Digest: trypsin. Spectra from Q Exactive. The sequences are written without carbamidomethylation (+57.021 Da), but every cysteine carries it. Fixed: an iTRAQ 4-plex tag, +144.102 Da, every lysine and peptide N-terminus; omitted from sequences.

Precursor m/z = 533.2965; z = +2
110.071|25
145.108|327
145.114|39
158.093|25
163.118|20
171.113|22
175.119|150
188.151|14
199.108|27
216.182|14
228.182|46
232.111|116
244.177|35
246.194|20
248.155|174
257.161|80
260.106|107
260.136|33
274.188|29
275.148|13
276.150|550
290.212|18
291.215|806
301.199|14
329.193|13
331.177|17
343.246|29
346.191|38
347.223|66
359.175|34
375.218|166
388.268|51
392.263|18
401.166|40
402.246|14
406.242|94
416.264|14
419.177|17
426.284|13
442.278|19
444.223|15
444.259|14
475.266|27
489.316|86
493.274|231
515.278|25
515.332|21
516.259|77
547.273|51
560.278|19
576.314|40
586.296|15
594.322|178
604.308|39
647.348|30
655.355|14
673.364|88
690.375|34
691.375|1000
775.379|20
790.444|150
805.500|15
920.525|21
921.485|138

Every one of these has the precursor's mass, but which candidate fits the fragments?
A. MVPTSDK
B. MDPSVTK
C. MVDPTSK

(A)

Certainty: 99%
Assignments:
  291.22 y_1+
  406.24 y_2+
  493.27 y_3+
  594.32 y_4+
  691.38 y_5+
  346.19 y_5++
  790.44 y_6+
  276.15 b_1+
  375.22 b_2+
  775.38 b_6+
  274.19 y_1-NH3+
  475.27 y_3-H2O+
  576.31 y_4-H2O+
  673.36 y_5-H2O+
  248.16 a_1+
  347.22 a_2+
  171.11 int(PT-CO)
  199.11 int(PT)
  401.17 int(PTSD)
  145.11 intact tag